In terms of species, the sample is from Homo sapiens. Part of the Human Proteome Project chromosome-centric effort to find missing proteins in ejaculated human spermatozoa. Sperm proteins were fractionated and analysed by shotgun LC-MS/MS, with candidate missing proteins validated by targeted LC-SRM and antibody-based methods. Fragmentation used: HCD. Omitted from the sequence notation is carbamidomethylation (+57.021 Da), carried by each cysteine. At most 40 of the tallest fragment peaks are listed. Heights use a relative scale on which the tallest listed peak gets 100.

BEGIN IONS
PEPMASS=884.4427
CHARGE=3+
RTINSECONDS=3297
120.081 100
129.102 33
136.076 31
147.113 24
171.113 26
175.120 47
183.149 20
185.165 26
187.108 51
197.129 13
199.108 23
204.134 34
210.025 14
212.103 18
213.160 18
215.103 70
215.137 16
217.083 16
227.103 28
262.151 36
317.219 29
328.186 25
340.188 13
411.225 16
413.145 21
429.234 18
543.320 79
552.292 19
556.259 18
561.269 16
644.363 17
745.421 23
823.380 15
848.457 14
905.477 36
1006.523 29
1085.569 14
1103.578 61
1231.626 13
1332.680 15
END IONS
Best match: DVLTNPISEETTTFPTGGFTPEIGK, 99%
Formula: C118H183N27O42; Calculated monoisotopic mass: 2650.3014 Da; Precursor mass error: +1.8 ppm; Bonds covered: 12 of 24; Protein match: Sperm equatorial segment protein 1 (SPESP1, Q6UW49); Protein positions: 88-112
Fragment assignments: 147.113 is y1; 204.134 is y2; 317.219 is y3; 543.320 is y5; 644.363 is y6; 848.457 is y8; 905.477 is y9; 1006.523 is y10; 1103.578 is y11; 552.292 is y11(2+); 215.103 is b2; 328.186 is b3; 429.234 is b4; 129.102 is y1-H2O; 1085.569 is y11-H2O; 411.225 is b4-H2O; 187.108 is a2; 171.113 is int IG; 185.165 is int VL-CO; 199.108 is int PT; 212.103 is int NP; 213.160 is int VL; 217.083 is int SE; 227.103 is int PE; 340.188 is int PEI; 556.259 is int PISEE; 561.269 is int PTGGFT; 120.081 is immonium F